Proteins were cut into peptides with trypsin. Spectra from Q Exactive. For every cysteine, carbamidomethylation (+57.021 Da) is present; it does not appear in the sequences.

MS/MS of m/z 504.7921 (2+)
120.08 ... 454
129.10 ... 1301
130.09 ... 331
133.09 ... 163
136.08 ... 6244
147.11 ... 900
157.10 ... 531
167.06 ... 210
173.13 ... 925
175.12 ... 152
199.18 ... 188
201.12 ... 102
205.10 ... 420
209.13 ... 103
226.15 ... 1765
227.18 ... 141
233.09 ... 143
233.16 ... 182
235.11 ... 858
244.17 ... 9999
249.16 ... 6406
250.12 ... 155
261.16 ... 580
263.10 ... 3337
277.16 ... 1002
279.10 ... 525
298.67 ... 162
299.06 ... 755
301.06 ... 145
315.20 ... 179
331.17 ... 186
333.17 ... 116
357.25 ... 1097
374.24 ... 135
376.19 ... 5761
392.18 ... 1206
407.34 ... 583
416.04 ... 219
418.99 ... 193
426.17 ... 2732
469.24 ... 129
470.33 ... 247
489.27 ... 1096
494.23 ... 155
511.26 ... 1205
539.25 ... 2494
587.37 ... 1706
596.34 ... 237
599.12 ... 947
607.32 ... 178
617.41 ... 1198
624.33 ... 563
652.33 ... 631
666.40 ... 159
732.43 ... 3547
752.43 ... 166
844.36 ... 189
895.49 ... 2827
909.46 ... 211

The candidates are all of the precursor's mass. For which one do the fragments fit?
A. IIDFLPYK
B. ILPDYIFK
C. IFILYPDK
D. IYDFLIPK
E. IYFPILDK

IYDFLIPK (D). Ion types: b and y; matched: 4 for A, 3 for B, 4 for C, 11 for D and 4 for E.

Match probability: 99%
Assignments:
147.11,y1
244.17,y2
357.25,y3
470.33,y4
617.41,y5
732.43,y6
895.49,y7
277.16,b2
392.18,b3
539.25,b4
652.33,b5
129.10,y1-H2O
130.09,y1-NH3
226.15,y2-H2O
249.16,a2
511.26,a4
624.33,a5
199.18,internal LI-CO
227.18,internal LI
233.16,internal FL-CO
235.11,internal DF-CO
261.16,internal FL
263.10,internal DF
279.10,internal YD
374.24,internal FLI
376.19,internal DFL
426.17,internal YDF
489.27,internal DFLI
120.08,F immonium
136.08,Y immonium